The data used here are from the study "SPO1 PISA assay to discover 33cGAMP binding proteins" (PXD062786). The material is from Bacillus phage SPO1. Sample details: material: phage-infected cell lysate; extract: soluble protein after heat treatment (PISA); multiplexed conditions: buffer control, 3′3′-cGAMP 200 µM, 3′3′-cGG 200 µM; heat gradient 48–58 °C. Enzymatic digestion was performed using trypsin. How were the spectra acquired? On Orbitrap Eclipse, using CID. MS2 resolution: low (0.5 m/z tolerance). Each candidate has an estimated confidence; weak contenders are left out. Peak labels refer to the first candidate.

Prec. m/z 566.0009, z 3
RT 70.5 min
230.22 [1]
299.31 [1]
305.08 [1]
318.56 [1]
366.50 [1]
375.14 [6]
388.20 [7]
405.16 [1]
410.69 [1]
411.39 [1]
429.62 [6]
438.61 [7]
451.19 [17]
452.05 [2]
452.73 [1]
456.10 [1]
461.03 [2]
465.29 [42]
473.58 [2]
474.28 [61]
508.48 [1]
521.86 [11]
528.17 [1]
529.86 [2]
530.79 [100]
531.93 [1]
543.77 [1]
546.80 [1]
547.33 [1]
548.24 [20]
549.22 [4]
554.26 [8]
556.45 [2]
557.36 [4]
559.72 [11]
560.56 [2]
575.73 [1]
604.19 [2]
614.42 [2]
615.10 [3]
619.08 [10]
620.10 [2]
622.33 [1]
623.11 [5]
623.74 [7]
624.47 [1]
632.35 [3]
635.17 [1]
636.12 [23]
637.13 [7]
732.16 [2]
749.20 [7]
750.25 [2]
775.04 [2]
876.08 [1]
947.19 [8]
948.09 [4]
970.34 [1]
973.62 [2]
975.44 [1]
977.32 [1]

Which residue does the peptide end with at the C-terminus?
Lysine, i.e. K.

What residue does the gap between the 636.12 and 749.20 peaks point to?
Delta = 113.08; match: leucine or isoleucine (L/I) (residue mass 113.08).

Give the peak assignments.
451.19: y1, 636.12: y3, 749.20: y4, 375.14: y4(2+), 388.20: b5(2+), 438.61: b6(2+), 947.19: b7, 474.28: b7(2+), 530.79: b8(2+), 623.11: b10(2+), 548.24: y2-17, 619.08: y3-17, 732.16: y4-17, 429.62: b6-18(2+), 465.29: b7-18(2+), 521.86: b8-18(2+), 559.72: prec-18(3+), 452.05: y1 M+1, 549.22: y2-17 M+1, 620.10: y3-17 M+1, 637.13: y3 M+1, 750.25: y4 M+1, 948.09: b7 M+1

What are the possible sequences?
[TMTpro]-AVEGNTALANK[TMTpro]
Posterior probability: 0.99

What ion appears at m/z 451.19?
The ion y1 accounts for m/z 451.19: the last residue (K), charge 1+.